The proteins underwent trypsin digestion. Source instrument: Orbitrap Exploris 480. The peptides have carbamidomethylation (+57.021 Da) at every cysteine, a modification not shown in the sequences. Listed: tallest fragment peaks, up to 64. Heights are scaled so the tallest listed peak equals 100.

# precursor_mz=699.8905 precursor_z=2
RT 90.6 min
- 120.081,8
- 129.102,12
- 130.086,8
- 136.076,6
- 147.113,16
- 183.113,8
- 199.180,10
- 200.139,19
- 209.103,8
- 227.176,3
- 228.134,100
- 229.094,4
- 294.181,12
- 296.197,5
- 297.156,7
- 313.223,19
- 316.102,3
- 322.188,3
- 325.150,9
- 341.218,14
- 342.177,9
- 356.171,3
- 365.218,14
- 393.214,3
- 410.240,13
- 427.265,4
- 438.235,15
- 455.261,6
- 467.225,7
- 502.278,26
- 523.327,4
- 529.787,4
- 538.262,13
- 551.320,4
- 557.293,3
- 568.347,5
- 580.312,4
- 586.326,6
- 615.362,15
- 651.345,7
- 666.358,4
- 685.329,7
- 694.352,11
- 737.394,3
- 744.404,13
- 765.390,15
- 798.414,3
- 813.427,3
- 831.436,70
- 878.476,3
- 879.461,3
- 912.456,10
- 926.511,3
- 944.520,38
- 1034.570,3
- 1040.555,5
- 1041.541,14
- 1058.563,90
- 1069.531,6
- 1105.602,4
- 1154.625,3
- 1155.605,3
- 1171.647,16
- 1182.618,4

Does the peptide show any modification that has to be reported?
Modifications to report: none.

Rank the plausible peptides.
* GGLINLSELHAFK [99%]

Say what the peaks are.
228.134 (b3); 1058.563 (y9); 831.436 (y7); 944.520 (y8); 502.278 (y4); 200.139 (a3); 313.223 (a4); 1171.647 (y10); 147.113 (y1); 438.235 (b5-NH3); 615.362 (y5); 341.218 (b4); 365.218 (y3); 1041.541 (y9-NH3); 744.404 (y6); 129.102 (y1-H2O); 294.181 (y2); 199.180 (internal LI-CO); 209.103 (internal HA); 120.081 (immonium F); 130.086 (y1-NH3); 467.225 (internal SELH); 455.261 (b5); 586.326 (y10++); 568.347 (b6); 1040.555 (y9-H2O); 551.320 (b6-NH3); 529.787 (y9++); 427.265 (a5); 1105.602 (b11); 813.427 (y7-H2O); 227.176 (internal LI); 356.171 (internal HAF); 322.188 (internal LHA); 1034.570 (b10); 926.511 (y8-H2O); 1154.625 (y10-NH3)

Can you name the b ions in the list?
b3, b4, b5, b6, b10 and b11.

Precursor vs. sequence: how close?
Computed m/z 699.8906, giving -0.2 ppm error.

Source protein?
Globin domain-containing protein (LOC127357144, A0A8P4KH56), residues 80 to 92.